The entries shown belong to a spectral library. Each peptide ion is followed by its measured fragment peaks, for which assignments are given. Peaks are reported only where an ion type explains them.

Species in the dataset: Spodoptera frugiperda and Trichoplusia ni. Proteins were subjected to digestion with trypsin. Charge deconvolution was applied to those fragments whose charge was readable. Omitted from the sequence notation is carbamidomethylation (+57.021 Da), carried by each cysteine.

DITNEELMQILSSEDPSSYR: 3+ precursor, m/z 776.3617
<pre>
1187.566   64 b10
1140.519   323 y10
1074.478   98 b9
1027.435   705 y9
1009.434   57 y9-H2O
946.422   97 b8
940.399   235 y8
929.403   36 b8-NH3
853.374   84 y7
815.379   155 b7
798.357   47 b7-NH3
797.364   31 b7-H2O
724.328   144 y6
702.294   84 b6
685.270   31 b6-NH3
609.300   999 y5
592.277   24 y5-NH3
591.292   26 y5-H2O
573.251   57 b5
512.246   33 y4
373.191   30 internal LMQ
373.136   34 internal NEE
345.141   48 internal TNE
330.165   25 b3
305.153   28 y5^2
260.107   61 internal MQ
244.091   36 internal NE
243.134   35 internal EL
229.119   76 b2
216.098   25 internal TN
201.124   264 a2
175.119   41 y1
</pre>
Match confidence: 99%

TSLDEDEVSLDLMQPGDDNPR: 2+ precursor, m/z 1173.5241
<pre>
1457.667   641 y13
1370.635   164 y12
1257.559   367 y11
1142.541   156 y10
1029.442   218 y9
898.398   200 y8
889.381   38 b8
881.377   54 y8-NH3
790.297   31 b7
772.302   34 b7-H2O
770.342   999 y7
753.328   35 y7-NH3
501.242   117 y4
386.215   136 y3
316.152   27 internal SLD
284.163   29 b3-H2O
272.171   56 y2
245.075   23 internal DE
189.088   29 b2
</pre>
Match confidence: 99%

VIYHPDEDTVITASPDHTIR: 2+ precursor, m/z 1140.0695
<pre>
1885.901   245 y17-H2O
1766.866   999 y16
1554.778   142 y14
1425.731   66 y13
1310.708   361 y12
1282.638   56 b11
1131.054   49 p-H2O^2
1110.594   208 y10
997.514   239 y9
952.468   68 y17^2
896.462   59 y8
826.414   62 y15-H2O^2
825.413   61 y7
738.392   77 y6
526.310   624 y4
513.286   381 b4
485.288   458 a4
301.130   161 internal YH
273.135   243 internal YH-CO
235.119   42 internal HP
213.160   79 b2
185.165   56 a2
175.119   42 y1
136.076   31 imm(Y)
</pre>
Match confidence: 99%

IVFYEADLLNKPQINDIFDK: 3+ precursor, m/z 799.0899
<pre>
2183.107   431 y18
1872.974   199 y16
1855.947   48 b16-H2O
1743.932   218 y15
1672.891   92 y14
1557.864   107 y13
1444.774   72 y12
1331.699   289 y11
1314.666   38 y11-NH3
1217.655   174 y10
1089.558   999 y9
1071.546   128 y9-H2O
1018.518   103 y17^2
864.449   64 y7
751.361   91 y6
681.359   31 internal PQINDI
637.322   43 y5
568.272   109 internal PQIND
522.292   106 y4
479.177   52 internal YEAD
440.181   107 internal FYE
429.200   61 internal EADL
409.209   200 y3
364.150   34 internal YEA
360.228   106 b3
343.162   34 internal IND
339.204   44 internal PQI
316.114   60 internal EAD
311.139   141 internal FY
300.156   47 internal ADL
298.103   32 internal EAD-H2O
293.113   88 internal YE
283.144   305 internal FY-CO
265.119   40 internal YE-CO
262.140   125 y2
247.145   36 internal VF
243.146   80 internal NK
229.119   37 internal DL
226.119   88 internal PQ
213.160   400 b2
201.123   77 internal DL-CO
185.165   638 a2
147.113   89 y1
136.076   154 imm(Y)
129.103   103 y1-H2O
120.081   219 imm(F)
</pre>
Match confidence: 99%